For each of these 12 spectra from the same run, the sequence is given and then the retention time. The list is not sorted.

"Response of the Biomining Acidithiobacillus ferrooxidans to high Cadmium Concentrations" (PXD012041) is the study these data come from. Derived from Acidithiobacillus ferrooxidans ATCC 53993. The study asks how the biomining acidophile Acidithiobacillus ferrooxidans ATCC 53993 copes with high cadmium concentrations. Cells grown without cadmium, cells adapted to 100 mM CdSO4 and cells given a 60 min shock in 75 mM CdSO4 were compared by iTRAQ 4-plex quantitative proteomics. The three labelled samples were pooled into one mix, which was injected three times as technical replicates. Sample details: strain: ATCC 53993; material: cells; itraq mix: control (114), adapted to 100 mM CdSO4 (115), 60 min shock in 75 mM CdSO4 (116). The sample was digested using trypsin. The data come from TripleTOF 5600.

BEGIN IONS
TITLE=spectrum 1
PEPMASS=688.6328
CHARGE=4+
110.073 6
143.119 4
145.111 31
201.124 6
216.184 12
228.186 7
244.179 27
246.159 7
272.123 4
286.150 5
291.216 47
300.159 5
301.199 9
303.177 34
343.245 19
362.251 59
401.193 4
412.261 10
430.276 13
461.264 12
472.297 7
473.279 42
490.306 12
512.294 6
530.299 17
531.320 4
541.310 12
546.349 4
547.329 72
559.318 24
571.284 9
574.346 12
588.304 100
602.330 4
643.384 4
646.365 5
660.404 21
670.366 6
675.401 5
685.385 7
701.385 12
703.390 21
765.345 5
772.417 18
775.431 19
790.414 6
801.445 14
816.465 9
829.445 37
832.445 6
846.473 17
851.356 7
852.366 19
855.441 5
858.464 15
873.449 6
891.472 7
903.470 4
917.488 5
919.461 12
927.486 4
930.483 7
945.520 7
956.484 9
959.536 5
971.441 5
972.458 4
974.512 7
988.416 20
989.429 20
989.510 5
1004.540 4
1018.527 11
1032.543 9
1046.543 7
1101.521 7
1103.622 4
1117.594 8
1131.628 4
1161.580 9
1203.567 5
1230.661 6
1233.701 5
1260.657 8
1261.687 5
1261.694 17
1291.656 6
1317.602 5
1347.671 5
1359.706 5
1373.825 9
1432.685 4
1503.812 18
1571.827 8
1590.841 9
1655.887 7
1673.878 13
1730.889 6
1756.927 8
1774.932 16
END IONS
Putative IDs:
  (itraq4)-VVSEEIGMK(itraq4)LESTTLADLGQAK(itraq4) (confidence 99%)
Marked peaks:
  216.184 a1+
  244.179 b1+
  291.216 y1+
  343.245 b2+
  362.251 y2+
  412.261 b3-H2O+
  430.276 b3+
  461.264 internal GMK(itraq4)
  472.297 y3-H2O+
  473.279 y3-NH3+
  490.306 y3+
  530.299 y4-NH3+
  531.320 a4+
  541.310 b4-H2O+
  547.329 y4+
  559.318 b4+
  574.346 internal IGMK(itraq4)
  643.384 y5-NH3+
  646.365 internal MK(itraq4)LE
  660.404 y5+
  670.366 b5-H2O+
  775.431 y6+
  801.445 b6+
  829.445 y7-NH3+
  846.473 y7+
  858.464 b7+
  989.510 b8+
  1046.543 b17++
  1131.628 b19++
  1230.661 y11-H2O+
  1233.701 a9+
  1261.694 b9+
  1359.706 y12-H2O+
  1503.812 b11+
  1590.841 b12+
  1673.878 b13-H2O+
  1774.932 b14-H2O+
Elution time: 137.8 minutes

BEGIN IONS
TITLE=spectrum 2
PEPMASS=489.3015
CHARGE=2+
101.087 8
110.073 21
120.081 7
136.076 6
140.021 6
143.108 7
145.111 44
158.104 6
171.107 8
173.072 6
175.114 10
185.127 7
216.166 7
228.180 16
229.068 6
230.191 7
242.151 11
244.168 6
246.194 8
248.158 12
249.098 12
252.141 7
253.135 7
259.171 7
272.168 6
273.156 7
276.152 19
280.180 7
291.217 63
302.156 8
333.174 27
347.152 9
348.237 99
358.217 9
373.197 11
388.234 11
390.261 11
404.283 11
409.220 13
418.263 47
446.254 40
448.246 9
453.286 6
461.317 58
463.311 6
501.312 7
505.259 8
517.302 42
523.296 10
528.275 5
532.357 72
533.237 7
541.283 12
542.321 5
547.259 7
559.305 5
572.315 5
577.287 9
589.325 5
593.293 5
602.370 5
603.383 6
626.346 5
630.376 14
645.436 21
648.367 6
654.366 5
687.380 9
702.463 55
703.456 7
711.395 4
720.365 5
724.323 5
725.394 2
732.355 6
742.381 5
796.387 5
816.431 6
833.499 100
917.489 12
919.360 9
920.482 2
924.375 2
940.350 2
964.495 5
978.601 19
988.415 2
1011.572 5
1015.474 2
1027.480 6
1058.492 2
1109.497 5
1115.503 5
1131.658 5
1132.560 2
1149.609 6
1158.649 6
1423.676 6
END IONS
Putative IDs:
  (itraq4)-MGIALGK(itraq4) (confidence 99%)
Marked peaks:
  145.111 whole tag
  185.127 internal IA
  242.151 internal GIA
  248.158 a1+
  276.152 b1+
  291.217 y1+
  333.174 b2+
  348.237 y2+
  418.263 a3+
  446.254 b3+
  461.317 y3+
  517.302 b4+
  532.357 y4+
  630.376 b5+
  645.436 y5+
  702.463 y6+
Elution time: 62.0 minutes

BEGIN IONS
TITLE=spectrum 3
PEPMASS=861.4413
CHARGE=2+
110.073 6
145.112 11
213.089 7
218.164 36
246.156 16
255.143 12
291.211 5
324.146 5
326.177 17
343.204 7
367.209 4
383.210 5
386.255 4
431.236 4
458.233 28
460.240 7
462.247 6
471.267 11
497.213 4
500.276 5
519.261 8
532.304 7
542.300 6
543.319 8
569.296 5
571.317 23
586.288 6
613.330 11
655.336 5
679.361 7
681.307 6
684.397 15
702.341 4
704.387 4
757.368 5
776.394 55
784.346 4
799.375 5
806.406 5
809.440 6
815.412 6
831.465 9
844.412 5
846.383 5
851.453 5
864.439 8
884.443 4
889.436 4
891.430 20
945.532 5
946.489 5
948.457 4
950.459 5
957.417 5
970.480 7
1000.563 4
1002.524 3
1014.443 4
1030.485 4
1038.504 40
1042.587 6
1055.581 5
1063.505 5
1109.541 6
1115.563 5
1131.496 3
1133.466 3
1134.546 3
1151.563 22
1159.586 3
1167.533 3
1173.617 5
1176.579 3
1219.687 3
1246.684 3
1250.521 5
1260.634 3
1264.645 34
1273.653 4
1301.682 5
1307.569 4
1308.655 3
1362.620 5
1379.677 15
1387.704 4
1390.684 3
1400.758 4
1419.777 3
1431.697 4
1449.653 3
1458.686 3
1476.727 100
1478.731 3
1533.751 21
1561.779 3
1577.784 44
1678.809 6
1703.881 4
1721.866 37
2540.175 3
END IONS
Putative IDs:
  (itraq4)-TPDLLFDYAAGAAPR (confidence 99%)
Marked peaks:
  218.164 a1+
  246.156 b1+
  255.143 y2-NH3+
  326.177 y3-NH3+
  343.204 b2+
  458.233 b3+
  471.267 y5+
  542.300 y6+
  543.319 a4+
  571.317 b4+
  613.330 y7+
  684.397 b5+
  776.394 y8+
  831.465 b6+
  891.430 y9+
  946.489 b7+
  1038.504 y10+
  1109.541 b8+
  1134.546 y11-NH3+
  1151.563 y11+
  1264.645 y12+
  1308.655 b11+
  1379.677 b12+
  1476.727 y14+
Elution time: 120.8 minutes

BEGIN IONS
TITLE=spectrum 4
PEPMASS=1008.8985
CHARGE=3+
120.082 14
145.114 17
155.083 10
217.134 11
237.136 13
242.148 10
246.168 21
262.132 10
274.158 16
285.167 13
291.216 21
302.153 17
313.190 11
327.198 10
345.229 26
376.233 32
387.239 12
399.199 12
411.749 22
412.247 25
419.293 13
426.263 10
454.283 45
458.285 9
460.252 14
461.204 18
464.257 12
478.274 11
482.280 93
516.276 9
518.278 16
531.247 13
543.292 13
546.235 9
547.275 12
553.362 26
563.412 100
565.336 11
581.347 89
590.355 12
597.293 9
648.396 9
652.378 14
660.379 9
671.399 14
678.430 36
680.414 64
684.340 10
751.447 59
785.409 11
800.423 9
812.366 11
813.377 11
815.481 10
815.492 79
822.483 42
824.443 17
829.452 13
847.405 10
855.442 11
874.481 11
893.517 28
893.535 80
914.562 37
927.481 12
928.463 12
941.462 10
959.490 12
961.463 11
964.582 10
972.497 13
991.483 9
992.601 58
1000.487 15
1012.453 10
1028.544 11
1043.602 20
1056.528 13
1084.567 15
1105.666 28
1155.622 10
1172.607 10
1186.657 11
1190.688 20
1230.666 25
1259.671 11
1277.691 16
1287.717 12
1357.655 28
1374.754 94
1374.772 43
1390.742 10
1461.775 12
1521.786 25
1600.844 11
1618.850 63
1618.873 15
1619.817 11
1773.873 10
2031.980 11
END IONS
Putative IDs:
  (itraq4)-TVHVVAAAVLPGFPFPSFEVHDK(itraq4)K(itraq4) (confidence 99%)
Marked peaks:
  120.082 imm F
  242.148 internal VAA
  291.216 y1+
  345.229 b2+
  376.233 b6++
  399.199 internal PGFP
  411.749 b7++
  454.283 a3+
  482.280 b3+
  563.412 y2+
  581.347 b4+
  678.430 y3+
  680.414 b5+
  751.447 b6+
  815.492 y4+
  822.483 b7+
  874.481 y12-H2O++
  893.535 b8+
  914.562 y5+
  992.601 b9+
  1043.602 y6+
  1105.666 b10+
  1190.688 y7+
  1259.671 y8-H2O+
  1277.691 y8+
  1374.754 y9+
  1600.844 y11-H2O+
  1618.873 y11+
Elution time: 135.9 minutes

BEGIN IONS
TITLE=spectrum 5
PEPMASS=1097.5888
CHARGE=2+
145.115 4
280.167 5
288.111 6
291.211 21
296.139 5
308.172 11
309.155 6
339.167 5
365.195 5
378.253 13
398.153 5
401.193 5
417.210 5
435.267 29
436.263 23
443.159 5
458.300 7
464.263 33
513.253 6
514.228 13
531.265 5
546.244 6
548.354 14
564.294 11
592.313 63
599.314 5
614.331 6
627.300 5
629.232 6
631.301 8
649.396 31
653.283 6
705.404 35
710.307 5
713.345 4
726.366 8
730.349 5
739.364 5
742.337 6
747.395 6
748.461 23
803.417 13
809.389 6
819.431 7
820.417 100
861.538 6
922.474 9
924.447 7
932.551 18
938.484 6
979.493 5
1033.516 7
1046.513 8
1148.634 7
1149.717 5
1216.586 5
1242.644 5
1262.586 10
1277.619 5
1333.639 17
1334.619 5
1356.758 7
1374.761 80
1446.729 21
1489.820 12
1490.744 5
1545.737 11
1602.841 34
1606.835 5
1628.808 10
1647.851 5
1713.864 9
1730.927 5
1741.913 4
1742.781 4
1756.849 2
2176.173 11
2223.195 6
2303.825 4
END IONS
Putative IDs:
  (itraq4)-YGVQLDPESEAIVTIGSK(itraq4) (confidence 99%)
Marked peaks:
  291.211 y1+
  308.172 b1+
  365.195 b2+
  378.253 y2+
  435.267 y3+
  436.263 a3+
  464.263 b3+
  548.354 y4+
  592.313 b4+
  627.300 internal PESEAI
  649.396 y5+
  705.404 b5+
  748.461 y6+
  803.417 b6-NH3+
  820.417 b6+
  861.538 y7+
  1046.513 b8+
  1262.586 b10+
  1333.639 b11+
  1356.758 y12-H2O+
  1374.761 y12+
  1446.729 b12+
  1602.841 y14+
  1628.808 b14-H2O+
  1730.927 y15+
  1741.913 b15-H2O+
Elution time: 118.2 minutes

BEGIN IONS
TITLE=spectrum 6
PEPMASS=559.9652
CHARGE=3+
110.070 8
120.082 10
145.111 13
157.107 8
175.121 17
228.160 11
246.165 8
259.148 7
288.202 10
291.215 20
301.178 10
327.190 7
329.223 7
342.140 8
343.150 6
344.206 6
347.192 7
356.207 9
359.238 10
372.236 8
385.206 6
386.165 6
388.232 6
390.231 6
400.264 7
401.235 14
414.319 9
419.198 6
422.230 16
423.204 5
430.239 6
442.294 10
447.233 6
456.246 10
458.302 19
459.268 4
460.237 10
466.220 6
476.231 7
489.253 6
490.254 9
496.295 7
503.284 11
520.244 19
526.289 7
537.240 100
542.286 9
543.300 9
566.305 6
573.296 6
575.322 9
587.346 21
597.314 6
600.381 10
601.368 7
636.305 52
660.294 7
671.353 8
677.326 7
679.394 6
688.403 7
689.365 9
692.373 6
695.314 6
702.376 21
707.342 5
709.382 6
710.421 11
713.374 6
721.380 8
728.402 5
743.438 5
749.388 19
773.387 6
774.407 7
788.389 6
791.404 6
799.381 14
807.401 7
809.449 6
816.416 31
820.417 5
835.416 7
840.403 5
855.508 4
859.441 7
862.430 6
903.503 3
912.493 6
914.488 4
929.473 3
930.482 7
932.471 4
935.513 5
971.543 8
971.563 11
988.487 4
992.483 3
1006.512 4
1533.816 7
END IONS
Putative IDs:
  (itraq4)-NYDVLLNDEVALR (confidence 99%)
Marked peaks:
  157.107 y1-H2O+
  175.121 y1+
  259.148 b1+
  288.202 y2+
  359.238 y3+
  456.246 y8-H2O++
  458.302 y4+
  537.240 b3+
  587.346 y5+
  636.305 b4+
  702.376 y6+
  749.388 b5+
  799.381 y7-NH3+
  816.416 y7+
Elution time: 120.5 minutes

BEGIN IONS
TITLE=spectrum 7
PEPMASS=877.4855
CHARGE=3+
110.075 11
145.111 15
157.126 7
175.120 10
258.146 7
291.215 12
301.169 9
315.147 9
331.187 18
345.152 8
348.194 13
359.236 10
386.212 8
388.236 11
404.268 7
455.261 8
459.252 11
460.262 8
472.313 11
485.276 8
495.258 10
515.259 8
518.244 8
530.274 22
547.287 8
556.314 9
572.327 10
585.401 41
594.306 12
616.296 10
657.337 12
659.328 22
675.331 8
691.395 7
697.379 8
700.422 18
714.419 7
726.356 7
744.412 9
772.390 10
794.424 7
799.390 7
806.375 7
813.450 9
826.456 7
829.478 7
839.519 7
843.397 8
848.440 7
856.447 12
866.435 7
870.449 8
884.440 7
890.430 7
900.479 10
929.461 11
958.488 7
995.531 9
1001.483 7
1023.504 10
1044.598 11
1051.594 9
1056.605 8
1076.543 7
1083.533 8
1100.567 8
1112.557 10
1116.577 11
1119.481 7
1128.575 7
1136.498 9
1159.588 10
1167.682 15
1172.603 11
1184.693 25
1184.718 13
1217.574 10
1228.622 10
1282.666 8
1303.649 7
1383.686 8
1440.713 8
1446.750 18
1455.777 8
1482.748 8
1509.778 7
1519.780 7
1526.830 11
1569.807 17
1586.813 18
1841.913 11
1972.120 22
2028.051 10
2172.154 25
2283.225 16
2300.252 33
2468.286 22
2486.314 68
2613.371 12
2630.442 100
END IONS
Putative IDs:
  (itraq4)-WQAELK(itraq4)GETDQSLRDLLAIR (confidence 99%)
Marked peaks:
  175.120 y1+
  331.187 b1+
  359.236 y3+
  459.252 b2+
  472.313 y4+
  530.274 b3+
  585.401 y5+
  659.328 b4+
  700.422 y6+
  839.519 y7-NH3+
  1023.504 b15++
  1044.598 b6+
  1167.682 y10-NH3+
  1184.718 y10+
  1446.750 b10+
  1569.807 y14-NH3+
  1586.813 y14+
  1972.120 y16+
  2028.051 b15-H2O+
  2283.225 y19-NH3+
  2300.252 y19+
  2630.442 parent+
Elution time: 139.9 minutes

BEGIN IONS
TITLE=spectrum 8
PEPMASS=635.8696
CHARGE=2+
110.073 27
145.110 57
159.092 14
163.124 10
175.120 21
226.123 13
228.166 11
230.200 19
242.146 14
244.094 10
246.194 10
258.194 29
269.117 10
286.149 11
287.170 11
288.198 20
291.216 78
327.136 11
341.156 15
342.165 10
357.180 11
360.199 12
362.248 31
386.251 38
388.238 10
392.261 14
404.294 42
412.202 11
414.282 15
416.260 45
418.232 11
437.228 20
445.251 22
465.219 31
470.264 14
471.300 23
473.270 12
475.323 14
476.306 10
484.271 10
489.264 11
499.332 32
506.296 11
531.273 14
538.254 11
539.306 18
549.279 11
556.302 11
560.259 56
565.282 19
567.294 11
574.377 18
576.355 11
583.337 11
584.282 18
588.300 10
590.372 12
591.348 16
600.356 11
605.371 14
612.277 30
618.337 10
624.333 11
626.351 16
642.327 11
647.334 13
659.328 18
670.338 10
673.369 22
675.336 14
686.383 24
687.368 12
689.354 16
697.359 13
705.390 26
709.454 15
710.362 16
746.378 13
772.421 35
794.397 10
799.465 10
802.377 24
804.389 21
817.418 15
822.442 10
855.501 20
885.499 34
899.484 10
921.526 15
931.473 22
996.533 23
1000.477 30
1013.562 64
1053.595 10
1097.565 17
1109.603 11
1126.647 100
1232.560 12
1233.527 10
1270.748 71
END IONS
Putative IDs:
  (itraq4)-LQLLQDLQR (confidence 95%)
Marked peaks:
  145.110 whole tag
  175.120 y1+
  230.200 a1+
  258.194 b1+
  286.149 y2-NH3+
  386.251 b2+
  416.260 y3+
  499.332 b3+
  642.327 y5-NH3+
  772.421 y6+
  855.501 b6+
  885.499 y7+
  996.533 y8-NH3+
  1013.562 y8+
  1270.748 parent+
Elution time: 107.7 minutes

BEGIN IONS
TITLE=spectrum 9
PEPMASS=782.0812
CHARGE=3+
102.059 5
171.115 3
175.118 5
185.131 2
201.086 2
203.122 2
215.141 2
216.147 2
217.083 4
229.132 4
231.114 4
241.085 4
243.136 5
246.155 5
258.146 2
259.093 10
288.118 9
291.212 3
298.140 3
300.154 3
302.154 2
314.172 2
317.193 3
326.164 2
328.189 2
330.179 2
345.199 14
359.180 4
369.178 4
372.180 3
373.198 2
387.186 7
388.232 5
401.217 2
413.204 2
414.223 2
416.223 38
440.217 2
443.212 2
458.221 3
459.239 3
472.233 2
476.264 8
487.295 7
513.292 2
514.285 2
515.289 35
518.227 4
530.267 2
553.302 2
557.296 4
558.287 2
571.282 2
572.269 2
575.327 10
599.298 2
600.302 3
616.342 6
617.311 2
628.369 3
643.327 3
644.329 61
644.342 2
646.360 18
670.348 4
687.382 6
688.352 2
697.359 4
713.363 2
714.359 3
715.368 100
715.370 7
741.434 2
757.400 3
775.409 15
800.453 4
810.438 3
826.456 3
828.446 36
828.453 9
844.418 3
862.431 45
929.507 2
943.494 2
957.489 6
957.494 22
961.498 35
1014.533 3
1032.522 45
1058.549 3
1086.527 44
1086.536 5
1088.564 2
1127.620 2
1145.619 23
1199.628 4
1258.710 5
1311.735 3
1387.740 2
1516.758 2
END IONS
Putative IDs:
  (itraq4)-AEAVEAIEEILAVSEAVMVAR (confidence 99%)
Marked peaks:
  175.118 y1+
  216.147 b1+
  229.132 y2-NH3+
  246.155 y2+
  288.118 internal SEA
  300.154 internal EAV
  314.172 internal EAI
  317.193 a2+
  328.189 y3-NH3+
  387.186 internal AVSE
  388.232 a3+
  401.217 internal AVMV
  416.223 b3+
  443.212 internal EAIE
  459.239 y4-NH3+
  476.264 y4+
  487.295 a4+
  515.289 b4+
  575.327 y5+
  616.342 a5+
  644.342 b5+
  646.360 y6+
  697.359 b6-H2O+
  715.370 b6+
  757.400 y7-H2O+
  775.409 y7+
  800.453 a7+
  810.438 b7-H2O+
  828.453 b7+
  844.418 y8-H2O+
  862.431 y8+
  943.494 y9-H2O+
  957.494 b8+
  961.498 y9+
  1014.533 y10-H2O+
  1086.536 b9+
  1127.620 y11-H2O+
  1145.619 y11+
  1199.628 b10+
  1258.710 y12+
  1387.740 y13+
Elution time: 193.6 minutes

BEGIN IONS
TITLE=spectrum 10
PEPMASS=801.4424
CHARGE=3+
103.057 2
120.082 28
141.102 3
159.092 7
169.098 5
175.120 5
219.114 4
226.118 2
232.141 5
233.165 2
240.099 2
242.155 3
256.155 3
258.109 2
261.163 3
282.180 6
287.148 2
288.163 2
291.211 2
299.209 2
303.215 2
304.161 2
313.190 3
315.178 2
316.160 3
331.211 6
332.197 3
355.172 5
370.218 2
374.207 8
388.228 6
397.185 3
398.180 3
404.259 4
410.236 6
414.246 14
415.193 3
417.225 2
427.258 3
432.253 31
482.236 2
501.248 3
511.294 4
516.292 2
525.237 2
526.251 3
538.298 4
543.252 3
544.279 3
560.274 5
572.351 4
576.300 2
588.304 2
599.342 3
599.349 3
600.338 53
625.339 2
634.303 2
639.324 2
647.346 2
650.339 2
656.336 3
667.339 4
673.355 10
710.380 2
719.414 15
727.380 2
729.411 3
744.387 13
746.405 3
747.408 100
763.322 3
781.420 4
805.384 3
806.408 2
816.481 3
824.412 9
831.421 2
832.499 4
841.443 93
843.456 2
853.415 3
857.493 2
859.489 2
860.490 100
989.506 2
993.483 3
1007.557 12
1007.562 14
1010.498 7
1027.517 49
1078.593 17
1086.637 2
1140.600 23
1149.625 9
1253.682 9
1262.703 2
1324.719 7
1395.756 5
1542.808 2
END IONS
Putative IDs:
  (itraq4)-SVTPAFLFAALLWPALQQER (confidence 99%)
Marked peaks:
  120.082 imm F
  159.092 imm W
  175.120 y1+
  232.141 b1+
  282.180 internal PAL
  303.215 a2+
  304.161 y2+
  313.190 b2-H2O+
  316.160 internal PAF
  331.211 b2+
  355.172 internal WPA
  404.259 a3+
  410.236 internal PALQ
  414.246 b3-H2O+
  415.193 y3-NH3+
  432.253 b3+
  511.294 b4-H2O+
  543.252 y4-NH3+
  560.274 y4+
  600.338 b5+
  647.346 internal PAFLFA
  656.336 y5-NH3+
  673.355 y5+
  719.414 a6+
  727.380 y6-NH3+
  729.411 b6-H2O+
  744.387 y6+
  747.408 b6+
  824.412 y7-NH3+
  832.499 a7+
  841.443 y7+
  860.490 b7+
  1007.562 b8+
  1010.498 y8-NH3+
  1027.517 y8+
  1078.593 b9+
  1140.600 y9+
  1149.625 b10+
  1253.682 y10+
  1262.703 b11+
  1324.719 y11+
  1395.756 y12+
  1542.808 y13+
Elution time: 192.6 minutes

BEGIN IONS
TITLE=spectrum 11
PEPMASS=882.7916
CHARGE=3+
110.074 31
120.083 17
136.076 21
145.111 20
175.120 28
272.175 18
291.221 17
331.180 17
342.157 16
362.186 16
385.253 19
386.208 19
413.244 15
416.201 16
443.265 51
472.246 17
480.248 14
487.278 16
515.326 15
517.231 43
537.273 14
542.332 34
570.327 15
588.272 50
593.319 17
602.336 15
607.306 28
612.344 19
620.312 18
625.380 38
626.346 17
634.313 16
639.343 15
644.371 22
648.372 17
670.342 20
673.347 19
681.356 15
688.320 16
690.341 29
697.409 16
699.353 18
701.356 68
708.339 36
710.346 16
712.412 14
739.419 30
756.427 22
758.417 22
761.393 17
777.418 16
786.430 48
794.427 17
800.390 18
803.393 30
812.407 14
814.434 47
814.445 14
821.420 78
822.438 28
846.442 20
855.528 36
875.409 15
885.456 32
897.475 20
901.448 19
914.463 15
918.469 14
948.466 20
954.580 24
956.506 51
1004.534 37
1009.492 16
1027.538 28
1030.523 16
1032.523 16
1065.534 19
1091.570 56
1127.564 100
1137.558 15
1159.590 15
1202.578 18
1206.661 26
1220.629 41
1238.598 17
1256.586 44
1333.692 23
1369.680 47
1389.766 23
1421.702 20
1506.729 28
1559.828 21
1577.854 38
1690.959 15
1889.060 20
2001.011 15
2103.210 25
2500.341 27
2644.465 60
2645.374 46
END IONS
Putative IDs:
  (itraq4)-GEADALLAAALHLEPEDLGELGAAR (confidence 99%)
Marked peaks:
  110.074 imm H
  175.120 y1+
  331.180 b2+
  517.231 b4+
  588.272 b5+
  639.343 b12++
  701.356 b6+
  814.445 b7+
  956.506 b9+
  1027.538 b10+
  1030.523 y10+
  1127.564 y11+
  1238.598 y12-H2O+
  1369.680 y13+
  1506.729 y14+
Elution time: 171.6 minutes

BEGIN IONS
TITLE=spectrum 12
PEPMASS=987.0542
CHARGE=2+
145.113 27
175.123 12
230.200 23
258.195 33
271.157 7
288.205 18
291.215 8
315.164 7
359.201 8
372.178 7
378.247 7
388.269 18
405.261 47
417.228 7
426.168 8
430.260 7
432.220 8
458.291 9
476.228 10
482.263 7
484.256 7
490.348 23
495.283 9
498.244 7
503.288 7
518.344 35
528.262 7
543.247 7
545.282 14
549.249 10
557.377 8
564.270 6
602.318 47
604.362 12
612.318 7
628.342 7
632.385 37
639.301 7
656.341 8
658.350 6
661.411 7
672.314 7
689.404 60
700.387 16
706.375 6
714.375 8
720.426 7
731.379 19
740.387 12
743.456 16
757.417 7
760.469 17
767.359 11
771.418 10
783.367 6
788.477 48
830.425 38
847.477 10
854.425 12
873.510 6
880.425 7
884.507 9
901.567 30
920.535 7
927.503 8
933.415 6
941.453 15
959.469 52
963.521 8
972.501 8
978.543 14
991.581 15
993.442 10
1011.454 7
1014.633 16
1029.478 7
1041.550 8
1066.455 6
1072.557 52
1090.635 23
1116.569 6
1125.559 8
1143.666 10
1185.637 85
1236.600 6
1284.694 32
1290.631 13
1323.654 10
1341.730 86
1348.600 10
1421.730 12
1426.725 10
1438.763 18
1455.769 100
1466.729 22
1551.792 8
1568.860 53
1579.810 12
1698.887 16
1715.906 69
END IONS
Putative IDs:
  (itraq4)-LFLNGVLIEVEGQELR (confidence 99%)
Marked peaks:
  230.200 a1+
  258.195 b1+
  288.205 y2+
  405.261 b2+
  432.220 internal FLNG
  490.348 a3+
  518.344 b3+
  528.262 y9-NH3++
  602.318 y5+
  632.385 b4+
  661.411 a5+
  689.404 b5+
  731.379 y6+
  788.477 b6+
  830.425 y7+
  901.567 b7+
  941.453 y8-H2O+
  959.469 y8+
  978.543 parent-NH3++
  1014.633 b8+
  1072.557 y9+
  1143.666 b9+
  1185.637 y10+
  1284.694 y11+
  1341.730 y12+
  1438.763 y13-NH3+
  1455.769 y13+
  1568.860 y14+
  1698.887 y15-NH3+
  1715.906 y15+
Elution time: 163.7 minutes